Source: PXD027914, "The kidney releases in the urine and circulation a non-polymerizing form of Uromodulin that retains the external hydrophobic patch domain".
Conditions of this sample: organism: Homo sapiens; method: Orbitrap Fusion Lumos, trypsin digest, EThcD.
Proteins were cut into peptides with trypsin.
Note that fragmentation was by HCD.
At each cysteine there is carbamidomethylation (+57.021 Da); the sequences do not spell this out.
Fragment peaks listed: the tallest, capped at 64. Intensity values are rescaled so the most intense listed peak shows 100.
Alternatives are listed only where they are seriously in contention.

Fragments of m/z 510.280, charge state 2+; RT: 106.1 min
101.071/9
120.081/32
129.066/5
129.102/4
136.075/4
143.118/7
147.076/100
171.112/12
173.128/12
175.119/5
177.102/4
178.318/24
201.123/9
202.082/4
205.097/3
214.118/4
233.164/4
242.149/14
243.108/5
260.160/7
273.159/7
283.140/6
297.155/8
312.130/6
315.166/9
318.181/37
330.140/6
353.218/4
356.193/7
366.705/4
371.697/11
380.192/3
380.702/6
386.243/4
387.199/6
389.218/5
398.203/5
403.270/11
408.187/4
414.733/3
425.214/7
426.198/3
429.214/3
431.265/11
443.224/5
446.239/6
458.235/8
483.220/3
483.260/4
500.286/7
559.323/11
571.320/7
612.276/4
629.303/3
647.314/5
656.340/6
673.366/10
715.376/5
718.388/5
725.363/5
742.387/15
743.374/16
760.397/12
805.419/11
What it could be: {"LGFLQNSIGA": "99%"}
Mods: none
Monoisotopic mass: 1018.5447 Da
Matched intensity: 68%
Bonds covered: 7 of 9
Neutral mass: 1018.545 Da
Peptide ends: one end was not made by the enzyme
Order taken from the database: L1-G2, G9-A10
Labelled peaks:
immonium Q	101.071
immonium F	120.081
y(2)-H2O	129.066
a(2)	143.118
y(2)	147.076
b(2)	171.112
int SI-CO	173.128
int GF-CO	177.102
int SI	201.123
int NS	202.082
int GF	205.097
y(3)-H2O	242.149
int QN	243.108
y(3)	260.160
int NSI-H2O	297.155
int QNS-H2O	312.130
int NSI	315.166
b(3)	318.181
int QNS	330.140
int LQN	356.193
int FLQ	389.218
a(4)	403.270
b(4)	431.265
y(5)-H2O	443.224
int GFLQ	446.239
b(5)	559.323
b(6)-NH3	656.340
b(6)	673.366
b(7)-H2O	742.387
b(7)-NH3	743.374
b(7)	760.397